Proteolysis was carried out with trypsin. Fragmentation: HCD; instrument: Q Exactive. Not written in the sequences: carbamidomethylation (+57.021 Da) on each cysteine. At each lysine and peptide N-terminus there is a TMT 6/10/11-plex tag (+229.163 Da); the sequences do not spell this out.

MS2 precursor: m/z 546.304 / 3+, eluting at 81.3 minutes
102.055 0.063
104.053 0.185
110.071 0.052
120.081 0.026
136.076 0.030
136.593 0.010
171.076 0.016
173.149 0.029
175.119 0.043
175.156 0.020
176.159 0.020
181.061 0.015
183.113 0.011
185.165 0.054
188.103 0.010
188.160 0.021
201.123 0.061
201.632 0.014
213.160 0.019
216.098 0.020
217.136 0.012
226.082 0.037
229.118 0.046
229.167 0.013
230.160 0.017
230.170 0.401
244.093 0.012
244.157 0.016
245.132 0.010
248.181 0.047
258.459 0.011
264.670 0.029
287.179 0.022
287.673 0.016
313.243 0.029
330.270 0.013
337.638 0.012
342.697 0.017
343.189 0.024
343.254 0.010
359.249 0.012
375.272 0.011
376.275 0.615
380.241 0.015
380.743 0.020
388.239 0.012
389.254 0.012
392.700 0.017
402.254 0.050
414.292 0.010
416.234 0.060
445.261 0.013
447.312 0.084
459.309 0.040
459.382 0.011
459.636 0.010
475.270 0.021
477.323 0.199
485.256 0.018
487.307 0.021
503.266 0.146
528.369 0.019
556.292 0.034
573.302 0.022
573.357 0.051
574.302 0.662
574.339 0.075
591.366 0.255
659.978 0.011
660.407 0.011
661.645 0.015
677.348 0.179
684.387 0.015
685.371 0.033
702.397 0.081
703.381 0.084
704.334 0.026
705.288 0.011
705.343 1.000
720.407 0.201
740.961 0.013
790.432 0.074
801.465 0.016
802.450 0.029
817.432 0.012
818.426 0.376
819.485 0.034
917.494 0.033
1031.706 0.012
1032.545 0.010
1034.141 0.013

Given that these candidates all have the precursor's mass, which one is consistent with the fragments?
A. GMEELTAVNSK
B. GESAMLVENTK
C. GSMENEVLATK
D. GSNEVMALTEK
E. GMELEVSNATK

Candidate B: GESAMLVENTK. Match counts for b and y ions: 1 for A, 10 for B, 2 for C, 1 for D and 2 for E.

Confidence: 99%
Annotated peaks: b5 = 705.343 | b4 = 574.302 | y1 = 376.275 | intact tag = 230.170 | b6 = 818.426 | y3 = 591.366 | y4 = 720.407 | y2 = 477.323 | imm. M = 104.053 | a5 = 677.348 | b3 = 503.266 | y4-17 = 703.381 | y4-18 = 702.397 | y3-17 = 574.339 | a6 = 790.432 | imm. E = 102.055 | internal-VE-28 = 201.123 | b2 = 416.234 | internal-LV-28 = 185.165 | y3-18 = 573.357 | internal-VE = 229.118 | y2-18 = 459.309 | internal-EN-18 = 226.082 | b4-18 = 556.292 | b7 = 917.494 | y5-17 = 802.450 | y3-18(2+) = 287.179 | a3 = 475.270 | internal-NT = 216.098 | internal-LV = 213.160 | b3-18 = 485.256 | y2-18(2+) = 230.160 | y5-18 = 801.465 | y3-17(2+) = 287.673 | internal-EN = 244.093 | y1-17 = 359.249 | a2 = 388.239 | internal-ML-28 = 217.136 | internal-ML = 245.132 | internal-NT-28 = 188.103